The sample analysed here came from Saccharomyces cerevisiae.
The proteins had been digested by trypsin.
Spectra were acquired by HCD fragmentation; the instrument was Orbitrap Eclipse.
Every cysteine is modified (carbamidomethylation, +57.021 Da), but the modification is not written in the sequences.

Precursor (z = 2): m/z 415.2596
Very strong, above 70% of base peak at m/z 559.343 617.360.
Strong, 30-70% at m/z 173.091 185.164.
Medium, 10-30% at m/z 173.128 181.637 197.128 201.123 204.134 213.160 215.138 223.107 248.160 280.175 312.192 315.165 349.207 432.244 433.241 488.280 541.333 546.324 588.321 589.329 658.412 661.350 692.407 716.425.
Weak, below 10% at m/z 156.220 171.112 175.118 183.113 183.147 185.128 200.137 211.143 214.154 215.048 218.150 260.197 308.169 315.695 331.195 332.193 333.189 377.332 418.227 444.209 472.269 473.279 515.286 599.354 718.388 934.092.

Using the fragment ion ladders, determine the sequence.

Precursor record: m/z 415.2596 | charge 2+ | neutral mass 828.505 Da.

With water plus a proton (19.018) as the starting point, the y ladder from the C-terminus reads:
y2 218.150: +199.132 = a gap that may be A + K (this step gives no order)
y3 332.193: +114.043 = N
y4 433.241: +101.048 = T
y5 546.324: +113.083 = L/I
y6 617.360: +71.036 = A
y7 716.425: +99.065 = V
From: last y ion; to: whole peptide (MH+); difference: 113.09 = L/I

These singly charged ions give only part of the sequence: LVALTN{199.132}. L = Leu or Ile.

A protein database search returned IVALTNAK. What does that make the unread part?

199.132 = AK (calculated 199.132)
Total: 828.507 Da calculated, 828.505 Da from the precursor.

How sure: secure, 99%
Identified fragments: 218.15: y2, 332.19: y3, 433.24: y4, 546.32: y5, 617.36: y6, 716.43: y7, 213.16: b2, 200.14: y2-H2O, 201.12: y2-NH3, 315.17: y3-NH3, 599.35: y6-H2O, 185.16: a2